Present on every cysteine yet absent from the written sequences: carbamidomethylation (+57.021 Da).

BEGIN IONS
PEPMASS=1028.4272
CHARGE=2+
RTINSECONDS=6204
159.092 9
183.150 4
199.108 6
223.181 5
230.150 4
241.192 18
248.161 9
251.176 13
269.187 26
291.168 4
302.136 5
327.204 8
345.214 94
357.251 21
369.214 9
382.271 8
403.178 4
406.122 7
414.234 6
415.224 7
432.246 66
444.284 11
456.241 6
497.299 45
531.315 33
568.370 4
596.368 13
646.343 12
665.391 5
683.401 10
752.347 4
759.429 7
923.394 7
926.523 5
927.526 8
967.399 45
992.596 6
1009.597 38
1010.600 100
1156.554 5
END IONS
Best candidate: MNCMEYAYQLWM(+15.99)QGSK
Confidence: probable
Modified residues: oxidation on M12
Molecular formula: C88H130N22O27S4
Precursor error: +1.9 ppm
Matched intensity: 4%
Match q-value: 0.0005
Source protein: 30K protein 4 (101747018, H9B437)
Protein positions: 72-87
Taxon: Bombyx mori
Residues whose order the peaks leave open: M1-C3, M4-A7, Y8-L10, W11-Q13, G14-K16
Ions assigned:
* 159.09 = imm. W
* 291.17 = y(3)
* 406.12 = b(3)
* 752.35 = y(6)
* 1156.55 = y(9)

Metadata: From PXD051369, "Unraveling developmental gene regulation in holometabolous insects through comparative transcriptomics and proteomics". Sample: Bombyx mori. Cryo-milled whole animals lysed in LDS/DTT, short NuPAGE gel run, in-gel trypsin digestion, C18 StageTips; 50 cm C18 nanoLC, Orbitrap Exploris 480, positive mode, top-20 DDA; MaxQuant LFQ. Proteins were digested with trypsin. The fragmentation method was HCD, and the measurements were made on Orbitrap Exploris 480.